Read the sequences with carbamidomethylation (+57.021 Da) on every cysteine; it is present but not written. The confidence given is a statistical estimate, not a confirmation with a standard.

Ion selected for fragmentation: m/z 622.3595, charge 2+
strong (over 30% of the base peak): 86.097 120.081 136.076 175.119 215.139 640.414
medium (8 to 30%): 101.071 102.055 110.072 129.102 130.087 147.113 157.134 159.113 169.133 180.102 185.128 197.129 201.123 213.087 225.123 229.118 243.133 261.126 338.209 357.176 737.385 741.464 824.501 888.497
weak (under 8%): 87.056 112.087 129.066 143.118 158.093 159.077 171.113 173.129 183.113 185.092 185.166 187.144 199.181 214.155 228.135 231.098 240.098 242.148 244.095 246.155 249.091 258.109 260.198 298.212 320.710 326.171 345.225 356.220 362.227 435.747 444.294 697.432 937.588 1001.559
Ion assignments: 175.119 -> y1 +R, 246.155 -> y2 +A, 345.225 -> y3 +V, 444.294 -> y4 +V, 640.414 -> y6 +PV, 320.710 -> y6²⁺, 741.464 -> y7 +T, 888.497 -> y8 +M[Oxidation], 243.133 -> b2 +EL, 356.220 -> b3 +L, 158.093 -> y1-NH3, 362.227 -> y7-H2O²⁺, 824.501 -> y8-CH4SO, 435.747 -> y8-H2O²⁺, 937.588 -> y9-CH4SO, 225.123 -> b2-H2O, 338.209 -> b3-H2O, 102.055 -> a1, 215.139 -> a2, 143.118 -> internal-VA-CO, 169.133 -> internal-PV-CO, 171.113 -> internal-VA, 197.129 -> internal-PV, 249.091 -> internal-M[Oxidation]T, 261.126 -> internal-LM[Oxidation], 298.212 -> internal-VVV, 86.097 -> immonium L/I, 112.087 -> immonium R-NH3
First choice: ELLM[Oxidation]TPVVVAR
How sure: firm, 99%
Lower-ranked matches: nothing close
Modified residues: oxidation on M4; Error: +3.1 ppm; Explained intensity: 54%; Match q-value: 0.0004; From protein: Probable actin-related protein 2/3 complex subunit 4 (arx-6, P58798); Neutral mass: 1242.704 Da; Residues whose order the peaks leave open: E1-L2, P6-V7

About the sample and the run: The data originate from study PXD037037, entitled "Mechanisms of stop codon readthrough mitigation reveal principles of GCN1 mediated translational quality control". Species in the dataset: Caenorhabditis elegans and Homo sapiens. The peptides come from proteins digested with trypsin. Instrument: Q Exactive HF, HCD.